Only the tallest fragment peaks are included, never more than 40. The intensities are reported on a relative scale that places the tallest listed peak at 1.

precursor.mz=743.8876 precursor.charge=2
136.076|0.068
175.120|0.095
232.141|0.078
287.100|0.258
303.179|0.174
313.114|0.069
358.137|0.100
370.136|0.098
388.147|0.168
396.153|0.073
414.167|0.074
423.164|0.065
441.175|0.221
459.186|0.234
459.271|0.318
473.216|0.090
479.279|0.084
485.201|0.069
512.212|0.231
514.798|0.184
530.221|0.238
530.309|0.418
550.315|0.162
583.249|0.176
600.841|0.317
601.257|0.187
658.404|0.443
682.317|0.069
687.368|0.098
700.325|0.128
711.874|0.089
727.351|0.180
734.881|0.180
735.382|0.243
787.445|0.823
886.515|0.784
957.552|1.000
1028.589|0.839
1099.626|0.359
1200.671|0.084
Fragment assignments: 175.120 y1 +R, 232.141 y2 +G, 303.179 y3 +A, 459.271 y5 +GV, 530.309 y6 +A, 658.404 y7 +K, 787.445 y8 +E, 886.515 y9 +V, 957.552 y10 +A, 479.279 y10 2+, 1028.589 y11 +A, 514.798 y11 2+, 1099.626 y12 +A, 550.315 y12 2+, 1200.671 y13 +T, 600.841 y13 2+, 287.100 b4, 388.147 b5 +T, 459.186 b6 +A, 530.221 b7 +A, 601.257 b8 +A, 700.325 b9 +V, 370.136 b5-H2O, 441.175 b6-H2O, 512.212 b7-H2O, 583.249 b8-H2O, 682.317 b9-H2O, 734.881 precursor-H2O 2+, 735.382 precursor-H2O 2+ isotope
Sequences that fit:
1. GGGDTAAAVEKAGVAGR (0.99)
Theoretical neutral mass: 1485.7536 Da
Error: +4.8 ppm
Share of listed intensity explained: 90%
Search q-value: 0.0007
Specificity: one end was not made by the enzyme

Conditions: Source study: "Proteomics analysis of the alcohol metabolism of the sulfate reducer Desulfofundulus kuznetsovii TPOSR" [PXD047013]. This sample is of Desulfofundulus sp. TPOSR origin. Sample conditions: strain: TPOSR (DSM 110707); genome: GCF_011393055.1; material: cells; treatment: lactate (20 mM) as electron donor; time: mid-exponential phase. Protease used: trypsin. Fragment spectra were generated by HCD and measured on Orbitrap Exploris 480.